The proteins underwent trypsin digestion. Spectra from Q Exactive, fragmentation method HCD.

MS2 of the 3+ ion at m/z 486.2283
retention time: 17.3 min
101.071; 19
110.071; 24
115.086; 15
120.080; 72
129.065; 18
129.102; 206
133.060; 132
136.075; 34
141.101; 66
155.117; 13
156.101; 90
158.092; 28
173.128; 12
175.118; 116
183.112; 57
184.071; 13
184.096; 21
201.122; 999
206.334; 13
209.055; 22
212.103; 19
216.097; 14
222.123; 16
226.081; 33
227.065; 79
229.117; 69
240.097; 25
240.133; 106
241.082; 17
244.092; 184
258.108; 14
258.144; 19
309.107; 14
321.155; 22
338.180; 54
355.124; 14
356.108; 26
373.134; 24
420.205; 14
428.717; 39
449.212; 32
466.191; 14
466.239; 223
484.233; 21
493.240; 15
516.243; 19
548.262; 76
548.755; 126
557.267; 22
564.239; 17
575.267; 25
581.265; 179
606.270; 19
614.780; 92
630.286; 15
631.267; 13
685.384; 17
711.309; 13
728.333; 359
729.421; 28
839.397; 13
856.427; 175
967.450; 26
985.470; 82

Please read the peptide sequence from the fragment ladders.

The precursor has m/z 486.2283 and charge 3+, which gives a neutral mass of 1455.663 Da.

We read the y series from the C-terminus, starting from water plus a proton (19.018):
y1 175.118: +156.100 = R
y2 338.180: +163.062 = Y
y3 466.239: +128.059 = Q
y4 581.265: +115.026 = D
y5 728.333: +147.068 = F
y6 856.427: +128.094 = K
y7 985.470: +129.043 = E
MH+ minus the last y ion: 471.20 = an unassigned stretch

Putting the steps together: <471.20>EKFDQYR. This is not a full sequence.

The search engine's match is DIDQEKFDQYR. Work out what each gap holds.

471.20 Da is DIDQ, whose residues add up to 471.197.
Peptide mass: 1455.663 Da (calculated).

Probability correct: 0.99
Peak identities:
imm Q 101.071
imm F 120.080
imm Y 136.075
y1-NH3 158.092
y1 175.118
a2 201.122
internal DQ-CO 216.097
b2 229.117
internal QE-H2O 240.097
internal EK-H2O 240.133
internal DQ 244.092
internal QE 258.108
internal EK 258.144
y2-NH3 321.155
y2 338.180
internal DQE-H2O 355.124
internal DQE 373.134
y6-NH3++ 420.205
y6++ 428.717
y3-NH3 449.212
y3 466.239
y7-H2O++ 484.233
y7++ 493.240
y8-H2O++ 548.262
y8-NH3++ 548.755
y8++ 557.267
y4-NH3 564.239
y4 581.265
y9-NH3++ 606.270
y9++ 614.780
y5-NH3 711.309
y5 728.333
y6-NH3 839.397
y6 856.427
y7-H2O 967.450
y7 985.470